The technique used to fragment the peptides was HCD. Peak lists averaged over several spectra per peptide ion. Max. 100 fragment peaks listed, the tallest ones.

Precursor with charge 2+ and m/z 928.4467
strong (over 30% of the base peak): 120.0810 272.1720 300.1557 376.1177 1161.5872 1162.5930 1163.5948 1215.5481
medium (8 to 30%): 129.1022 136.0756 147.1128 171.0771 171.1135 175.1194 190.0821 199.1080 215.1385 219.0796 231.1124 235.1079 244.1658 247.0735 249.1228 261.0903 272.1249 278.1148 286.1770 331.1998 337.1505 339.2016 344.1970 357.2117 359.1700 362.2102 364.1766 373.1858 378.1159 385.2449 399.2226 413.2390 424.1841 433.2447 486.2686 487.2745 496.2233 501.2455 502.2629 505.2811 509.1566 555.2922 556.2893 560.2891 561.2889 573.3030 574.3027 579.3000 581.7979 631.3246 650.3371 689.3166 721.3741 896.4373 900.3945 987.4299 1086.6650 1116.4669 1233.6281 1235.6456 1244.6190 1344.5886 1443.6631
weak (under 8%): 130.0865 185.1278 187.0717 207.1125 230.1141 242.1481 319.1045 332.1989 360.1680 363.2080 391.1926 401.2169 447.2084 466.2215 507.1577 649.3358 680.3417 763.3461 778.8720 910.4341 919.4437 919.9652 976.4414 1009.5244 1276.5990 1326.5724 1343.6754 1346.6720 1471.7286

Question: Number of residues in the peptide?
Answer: 15 residues.

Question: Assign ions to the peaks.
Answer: 120.0810 (immonium F), 136.0756 (immonium Y), 171.1135 (b2), 175.1194 (y1), 300.1557 (b3), 385.2449 (a4), 399.2226 (int(GEIV)), 413.2390 (b4), 501.2455 (y3), 763.3461 (y5), 778.8720 (y12(2+)), 900.3945 (y6), 919.4437 (prec-18(2+)), 987.4299 (y7), 1116.4669 (y8), 1215.5481 (y9), 1326.5724 (y10-18), 1344.5886 (y10), 1443.6631 (y11)

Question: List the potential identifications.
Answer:
#1 LGEIVEVESHFDYYR - 99%

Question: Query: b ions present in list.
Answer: b2, b3 and b4.

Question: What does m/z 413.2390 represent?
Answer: m/z 413.2390 corresponds to b4, i.e. the first 4 residues (LGEI), charge 1+.

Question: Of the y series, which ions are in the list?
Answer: y1, y3, y5, y6, y7, y8, y9, y10, y11 and y12.

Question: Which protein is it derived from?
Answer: Uncharacterized oxidoreductase YhhX (yhhX, P46853), residues 143 to 157.